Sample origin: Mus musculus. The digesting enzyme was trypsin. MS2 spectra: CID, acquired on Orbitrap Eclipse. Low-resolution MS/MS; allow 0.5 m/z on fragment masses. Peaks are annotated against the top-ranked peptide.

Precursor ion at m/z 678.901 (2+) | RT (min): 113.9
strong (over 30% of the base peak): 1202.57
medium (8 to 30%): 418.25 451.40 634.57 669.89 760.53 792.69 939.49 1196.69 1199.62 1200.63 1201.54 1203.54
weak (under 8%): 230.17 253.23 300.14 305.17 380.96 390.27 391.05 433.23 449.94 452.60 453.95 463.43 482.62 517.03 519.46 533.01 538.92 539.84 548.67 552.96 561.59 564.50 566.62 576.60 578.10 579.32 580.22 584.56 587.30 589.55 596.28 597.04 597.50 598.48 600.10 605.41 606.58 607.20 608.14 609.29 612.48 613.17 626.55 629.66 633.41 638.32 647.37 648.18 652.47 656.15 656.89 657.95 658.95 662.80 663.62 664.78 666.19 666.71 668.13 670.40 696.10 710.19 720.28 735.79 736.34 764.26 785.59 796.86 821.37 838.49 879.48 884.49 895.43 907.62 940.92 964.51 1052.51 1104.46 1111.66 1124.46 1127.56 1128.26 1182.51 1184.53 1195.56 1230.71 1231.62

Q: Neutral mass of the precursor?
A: The neutral mass is 1355.787 Da, from (m/z − 1.00728) × 2.

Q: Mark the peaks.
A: y7 at 838.49 | y8 at 939.49 | b1 at 418.25 | b2 at 519.46 | b3 at 647.37 | b4 at 760.53 | b5 at 907.62 | b6 at 964.51 | b7 at 1111.66 | a1 at 390.27 | precursor-H2O 2+ at 669.89 | b3 isotope at 648.18

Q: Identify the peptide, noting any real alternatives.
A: (tmtpro)-LTQLFGFAR, probability 99%

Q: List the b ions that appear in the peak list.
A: b1, b2, b3, b4, b5, b6 and b7.

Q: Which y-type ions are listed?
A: y7 and y8.

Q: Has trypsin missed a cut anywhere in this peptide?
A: None present.

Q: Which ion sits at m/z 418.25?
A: The annotation at m/z 418.25 is b1, which stands for the first residue (L), charge 1+.